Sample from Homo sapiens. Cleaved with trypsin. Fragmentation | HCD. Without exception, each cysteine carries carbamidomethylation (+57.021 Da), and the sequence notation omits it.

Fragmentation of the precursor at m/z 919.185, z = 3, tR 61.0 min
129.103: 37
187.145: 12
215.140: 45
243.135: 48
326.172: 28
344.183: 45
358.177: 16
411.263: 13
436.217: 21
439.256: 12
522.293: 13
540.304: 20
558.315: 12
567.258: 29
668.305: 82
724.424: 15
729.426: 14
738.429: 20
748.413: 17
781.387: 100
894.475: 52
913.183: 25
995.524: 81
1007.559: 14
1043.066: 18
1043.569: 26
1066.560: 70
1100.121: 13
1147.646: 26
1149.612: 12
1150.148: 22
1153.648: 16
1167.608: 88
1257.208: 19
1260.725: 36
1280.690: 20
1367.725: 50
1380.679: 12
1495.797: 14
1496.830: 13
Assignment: IETLTLAKNYIKSLTATILTMSSSR, probability 0.99
Calculated monoisotopic mass: 2754.5201 Da; Intensity explained: 86%; Organism: Homo sapiens; Residues whose order the peaks leave open: I1-E2, K8-Y10, S22-R25
Assignments:
y4 436.217
y5 567.258
y6 668.305
y7 781.387
y8 894.475
y9 995.524
y10 1066.560
y11 1167.608
y12 1280.690
y13 1367.725
y14^2 748.413
y18^2 1007.559
y19^2 1043.066
y21^2 1150.148
y23^2 1257.208
b2 243.135
b3 344.183
b5 558.315
b10 1147.646
b11 1260.725
b13^2 738.429
b3-H2O 326.172
b4-H2O 439.256
b5-H2O 540.304
b7-H2O 724.424
b13-H2O^2 729.426
a2 215.140
parent-H2O^3 913.183
y19^2 M+1 1043.569